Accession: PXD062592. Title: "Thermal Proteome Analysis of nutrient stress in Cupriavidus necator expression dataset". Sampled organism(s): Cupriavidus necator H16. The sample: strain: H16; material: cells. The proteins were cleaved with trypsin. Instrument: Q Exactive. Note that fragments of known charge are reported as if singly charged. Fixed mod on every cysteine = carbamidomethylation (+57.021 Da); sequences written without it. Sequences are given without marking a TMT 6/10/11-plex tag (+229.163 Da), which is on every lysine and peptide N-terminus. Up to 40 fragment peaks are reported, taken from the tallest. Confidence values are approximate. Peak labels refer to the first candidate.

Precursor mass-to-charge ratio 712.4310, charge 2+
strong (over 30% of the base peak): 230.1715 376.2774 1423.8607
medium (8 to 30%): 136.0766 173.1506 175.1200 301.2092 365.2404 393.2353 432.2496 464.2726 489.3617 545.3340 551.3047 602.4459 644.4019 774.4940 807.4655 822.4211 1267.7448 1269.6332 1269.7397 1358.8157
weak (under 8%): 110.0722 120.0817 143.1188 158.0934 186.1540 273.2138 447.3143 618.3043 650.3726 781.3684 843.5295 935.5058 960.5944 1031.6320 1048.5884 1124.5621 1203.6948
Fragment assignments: 136.0766: Imm-Y, 230.1715: cleaved tag, 365.2404: a1, 376.2774: y1, 393.2353: b1, 464.2726: b2, 489.3617: y2, 551.3047: b3, 602.4459: y3, 650.3726: b4, 774.4940: y5, 822.4211: b6, 935.5058: b7, 960.5944: y7, 1031.6320: y8, 1048.5884: b8, 1423.8607: precursor
Shortlist:
1) YASVGDIIK	confident
Formula: C60[13C]8H112N12[15N]2O18; Precursor mass error: -1.0 ppm; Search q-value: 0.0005; Protein match: Large ribosomal subunit protein uL14 (rplN, Q0K629); Position in protein: 32-40; Protein's organism: Cupriavidus necator; Stretches of unproven order: G5-D6